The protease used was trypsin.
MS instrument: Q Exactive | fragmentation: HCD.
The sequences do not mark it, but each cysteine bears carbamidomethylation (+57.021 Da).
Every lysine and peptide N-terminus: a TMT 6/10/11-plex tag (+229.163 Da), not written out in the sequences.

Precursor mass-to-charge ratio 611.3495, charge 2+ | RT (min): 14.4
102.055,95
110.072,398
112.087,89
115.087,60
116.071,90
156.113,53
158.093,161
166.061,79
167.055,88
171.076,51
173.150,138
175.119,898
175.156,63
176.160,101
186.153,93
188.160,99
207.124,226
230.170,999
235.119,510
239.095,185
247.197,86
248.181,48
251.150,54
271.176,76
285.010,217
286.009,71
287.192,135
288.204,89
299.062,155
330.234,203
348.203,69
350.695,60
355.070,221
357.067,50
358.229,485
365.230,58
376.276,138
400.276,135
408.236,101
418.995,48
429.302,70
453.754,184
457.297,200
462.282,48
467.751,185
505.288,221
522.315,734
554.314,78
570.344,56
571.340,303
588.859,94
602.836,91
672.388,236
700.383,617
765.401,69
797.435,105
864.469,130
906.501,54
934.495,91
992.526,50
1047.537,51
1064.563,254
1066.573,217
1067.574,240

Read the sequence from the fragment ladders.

The precursor, m/z 611.3495 with charge state 2+, has neutral mass 1220.684 Da.

y series, read from the C-terminus, beginning at water plus a proton (19.018):
y1 175.119: +156.101 = R
y2 288.204: +113.085 = L/I
y4 522.315: +234.111 = a gap consistent with A + Y, or F + S, or H + P
y6 765.401: +243.086 = a gap consistent with D + Q, or E + N, or G + W
y7 864.469: +99.068 = V
What remains between the final y ion and the whole peptide (MH+)? 357.22 = Q with the terminal +229.16

b-ion series, N-terminus onward, starting at 1.007 (a proton):
b1 358.229: +357.222 = Q with the terminal +229.16
b2 457.297: +99.068 = V
b3 571.340: +114.043 = N
b4 700.383: +129.043 = E
b5 797.435: +97.052 = P
b6 934.495: +137.060 = H
Step from the last b ion to MH+ less water: 269.19 = a gap consistent with L/I + R

The matching peptide is QVNEPHIR; 1220.683 Da is its calculated mass. The masses do not tell L from I, so that choice is not read from the ladders.

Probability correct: 99%
Peak labels: Imm-E = 102.06, Imm-H = 110.07, Imm-R-NH3 = 112.09, y1-NH3 = 158.09, y1 = 175.12, internal PH-CO = 207.12, tag ion = 230.17, internal PH = 235.12, internal HI = 251.15, y2-NH3 = 271.18, y2 = 288.20, a1 = 330.23, internal PHI = 348.20, b1 = 358.23, y3-NH3 = 408.24, a2 = 429.30, b2 = 457.30, b6(2+) = 467.75, y4-NH3 = 505.29, y4 = 522.32, b3-NH3 = 554.31, b3 = 571.34, precursor-NH3(2+) = 602.84, a4 = 672.39, b4 = 700.38, y6 = 765.40, b5 = 797.44, y7 = 864.47, a6 = 906.50, b6 = 934.50